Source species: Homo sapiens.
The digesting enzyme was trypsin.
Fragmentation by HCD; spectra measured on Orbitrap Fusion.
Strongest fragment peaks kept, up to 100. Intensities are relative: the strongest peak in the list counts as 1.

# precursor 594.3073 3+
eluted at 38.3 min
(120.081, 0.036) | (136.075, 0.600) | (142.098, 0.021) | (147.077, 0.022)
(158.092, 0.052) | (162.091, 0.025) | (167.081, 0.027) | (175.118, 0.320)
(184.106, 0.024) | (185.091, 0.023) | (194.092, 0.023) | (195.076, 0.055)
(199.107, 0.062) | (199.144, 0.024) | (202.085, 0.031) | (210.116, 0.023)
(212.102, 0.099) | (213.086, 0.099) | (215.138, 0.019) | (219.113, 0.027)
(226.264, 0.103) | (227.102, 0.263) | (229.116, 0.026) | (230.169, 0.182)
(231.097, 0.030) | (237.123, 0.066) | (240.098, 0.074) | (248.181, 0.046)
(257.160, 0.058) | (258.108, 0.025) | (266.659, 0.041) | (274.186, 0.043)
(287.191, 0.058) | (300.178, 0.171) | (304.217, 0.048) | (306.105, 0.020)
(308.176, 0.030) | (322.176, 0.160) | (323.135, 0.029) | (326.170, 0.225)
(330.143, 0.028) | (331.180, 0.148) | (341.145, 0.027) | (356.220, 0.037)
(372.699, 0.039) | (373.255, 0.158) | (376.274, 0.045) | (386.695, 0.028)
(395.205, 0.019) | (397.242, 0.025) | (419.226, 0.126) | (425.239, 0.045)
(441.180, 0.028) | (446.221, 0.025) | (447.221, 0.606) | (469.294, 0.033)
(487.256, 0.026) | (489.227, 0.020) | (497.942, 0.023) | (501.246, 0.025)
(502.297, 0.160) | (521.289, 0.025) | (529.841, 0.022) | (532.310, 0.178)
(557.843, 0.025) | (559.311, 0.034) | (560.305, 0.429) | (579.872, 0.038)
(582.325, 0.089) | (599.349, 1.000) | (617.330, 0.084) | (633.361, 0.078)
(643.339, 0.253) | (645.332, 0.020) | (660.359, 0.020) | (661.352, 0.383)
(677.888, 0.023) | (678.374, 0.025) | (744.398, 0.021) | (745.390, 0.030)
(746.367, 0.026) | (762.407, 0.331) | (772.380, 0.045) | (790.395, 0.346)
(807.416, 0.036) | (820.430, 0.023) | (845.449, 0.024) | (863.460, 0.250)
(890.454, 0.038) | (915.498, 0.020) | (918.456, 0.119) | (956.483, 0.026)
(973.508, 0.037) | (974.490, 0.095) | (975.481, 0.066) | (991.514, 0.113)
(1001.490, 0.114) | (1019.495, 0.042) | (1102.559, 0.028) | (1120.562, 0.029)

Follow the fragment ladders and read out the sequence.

Precursor m/z = 594.3073, charge = 3+, neutral mass = 1779.900 Da.

For the y series, read from the C-terminus and start from water plus a proton (19.018):
y1 175.118: +156.100 = R
y2 274.186: +99.068 = V
y3 373.255: +99.069 = V
y4 502.297: +129.042 = E
y5 599.349: +97.052 = P
y6 762.407: +163.058 = Y
y7 863.460: +101.053 = T
y8 991.514: +128.054 = Q
y9 1120.562: +129.048 = E
Subtracting the last y ion from MH+: 660.35 = a gap, left open

The b series is read from the N-terminus and starts from a proton (1.007):
b1 287.191: +286.184 = G with the terminal +229.16
b2 447.221: +160.030 = C(+57.02)
b3 560.305: +113.084 = L/I
b4 661.352: +101.047 = T
b5 790.395: +129.043 = E
b6 918.456: +128.061 = Q
b7 1019.495: +101.039 = T

Match: (+229.16)-GC(+57.02)LTEQTYPEVVR, calculated mass 1779.903 Da. The mass differences alone cannot distinguish L from I.

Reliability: almost certain
What each peak is: [(136.075, "Imm-Y"), (158.092, "y(1)-NH3"), (175.118, "y(1)"), (199.107, "int(PE-CO)"), (199.144, "int(VV)"), (213.086, "int(TE-H2O)"), (215.138, "int(LT)"), (227.102, "int(PE)"), (229.116, "int(EV)"), (230.169, "whole tag"), (231.097, "int(TE)"), (240.098, "int(EQ-H2O)"), (257.160, "y(2)-NH3"), (258.108, "int(EQ)"), (274.186, "y(2)"), (287.191, "b(1)"), (300.178, "y(5)²⁺"), (326.170, "int(PEV)"), (373.255, "y(3)"), (419.226, "a(2)"), (425.239, "int(PEVV)"), (447.221, "b(2)"), (487.256, "y(8)-H2O²⁺"), (502.297, "y(4)"), (532.310, "a(3)"), (560.305, "b(3)"), (582.325, "y(5)-NH3"), (599.349, "y(5)"), (633.361, "a(4)"), (643.339, "b(4)-H2O"), (661.352, "b(4)"), (744.398, "y(6)-H2O"), (745.390, "y(6)-NH3"), (762.407, "y(6)"), (772.380, "b(5)-H2O"), (790.395, "b(5)"), (845.449, "y(7)-H2O"), (863.460, "y(7)"), (890.454, "a(6)"), (918.456, "b(6)"), (973.508, "y(8)-H2O"), (974.490, "y(8)-NH3"), (991.514, "y(8)"), (1001.490, "b(7)-H2O"), (1019.495, "b(7)"), (1102.559, "y(9)-H2O"), (1120.562, "y(9)")]